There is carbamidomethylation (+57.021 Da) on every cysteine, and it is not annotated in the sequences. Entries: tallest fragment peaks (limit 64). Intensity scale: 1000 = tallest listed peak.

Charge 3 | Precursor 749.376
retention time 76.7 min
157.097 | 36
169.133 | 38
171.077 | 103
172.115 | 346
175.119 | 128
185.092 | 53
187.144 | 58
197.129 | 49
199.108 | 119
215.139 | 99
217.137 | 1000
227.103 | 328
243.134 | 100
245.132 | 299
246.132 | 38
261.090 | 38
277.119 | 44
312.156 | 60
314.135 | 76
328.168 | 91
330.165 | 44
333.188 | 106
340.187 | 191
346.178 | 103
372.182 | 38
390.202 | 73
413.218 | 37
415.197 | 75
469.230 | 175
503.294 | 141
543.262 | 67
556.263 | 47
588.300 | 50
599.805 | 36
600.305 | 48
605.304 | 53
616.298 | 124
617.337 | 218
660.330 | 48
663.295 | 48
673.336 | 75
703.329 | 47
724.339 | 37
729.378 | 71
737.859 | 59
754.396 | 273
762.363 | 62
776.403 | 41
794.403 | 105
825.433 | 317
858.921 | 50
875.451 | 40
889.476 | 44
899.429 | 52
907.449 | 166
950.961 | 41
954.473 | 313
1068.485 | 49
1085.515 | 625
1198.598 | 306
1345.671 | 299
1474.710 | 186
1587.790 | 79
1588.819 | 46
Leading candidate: MLTSPELEFIMEAHNGISAR
Conf.: strong
Intensity explained: 84%; Taxon: Dreissena polymorpha; Stretches of unproven order: M1-L2, G16-I17, S18-A19
Assigned peaks: internal SP-CO (157.097); y1 (175.119); internal SP (185.092); internal LT-CO (187.144); internal LT-H2O (197.129); internal PE-CO (199.108); internal LT (215.139); a2 (217.137); internal PE (227.103); internal EL (243.134); b2 (245.132); internal ME (261.090); internal EF (277.119); internal SPE (314.135); b3-H2O (328.168); y3 (333.188); internal PEL (340.187); b3 (346.178); internal LEF (390.202); y8 2+ (413.218); b4-H2O (415.197); y9-NH3 2+ (469.230); y5 (503.294); y10 2+ (543.262); y11 2+ (599.805); y6-NH3 (600.305); internal PELEF (616.298); y6 (617.337); y12 2+ (673.336); y13 2+ (737.859); y7 (754.396); y14 2+ (794.403); y8 (825.433); y15 2+ (858.921); y16 2+ (907.449); y17 2+ (950.961); y9 (954.473); y10-NH3 (1068.485); y10 (1085.515); y11 (1198.598); y12 (1345.671); y13 (1474.710); y14 (1587.790)
Likely interfering peptide: VSTLEAQLADSQELVEEETR (3+), giving y5 (663.295); b7 (729.378); y6 (762.363); y7 (875.451)

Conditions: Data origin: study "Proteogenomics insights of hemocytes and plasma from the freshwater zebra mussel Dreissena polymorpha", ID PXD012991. The sample was sourced from Dreissena polymorpha. The digestion used trypsin. Mass spectrometer: Q Exactive.